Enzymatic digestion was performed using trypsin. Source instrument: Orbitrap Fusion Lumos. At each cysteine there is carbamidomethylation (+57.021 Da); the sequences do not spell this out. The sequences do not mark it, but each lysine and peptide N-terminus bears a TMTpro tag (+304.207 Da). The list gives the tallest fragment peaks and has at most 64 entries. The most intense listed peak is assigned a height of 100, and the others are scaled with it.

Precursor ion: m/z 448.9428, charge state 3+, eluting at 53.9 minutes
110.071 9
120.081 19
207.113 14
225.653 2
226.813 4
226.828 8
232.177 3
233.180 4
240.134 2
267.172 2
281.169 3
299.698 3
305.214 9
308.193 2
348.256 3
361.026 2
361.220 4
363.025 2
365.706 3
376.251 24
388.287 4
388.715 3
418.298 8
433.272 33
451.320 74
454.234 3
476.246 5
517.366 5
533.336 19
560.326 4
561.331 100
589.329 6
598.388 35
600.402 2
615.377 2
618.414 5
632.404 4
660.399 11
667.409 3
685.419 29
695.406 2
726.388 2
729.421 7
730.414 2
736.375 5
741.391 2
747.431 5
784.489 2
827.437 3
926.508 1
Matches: {"AGQVSFK": 0.99}
Chemical formula: C49[13C]14H103N11[15N]4O16
Precursor error: +0.5 ppm
Matched intensity: 75%
Cleavages seen: 6 of 6
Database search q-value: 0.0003
Precursor neutral mass: 1343.807 Da
Marked peaks: Imm-F = 120.081, y2^2+ = 299.698, cleaved tag = 305.214, a1 = 348.256, b1 = 376.251, b2 = 433.272, y1 = 451.320, a3 = 533.336, b3 = 561.331, y2 = 598.388, a4 = 632.404, b4 = 660.399, y3-H2O = 667.409, y3 = 685.419, b5-H2O = 729.421, b5 = 747.431, y4 = 784.489
Further peaks fit a co-eluting peptide: LVTHLDVSR, charge 3, m/z 448.60; its peaks: y3 = 361.220, y4 = 476.246, b2 = 517.366, y5 = 589.329, b3 = 618.414, y6 = 726.388, y7 = 827.437, y8 = 926.508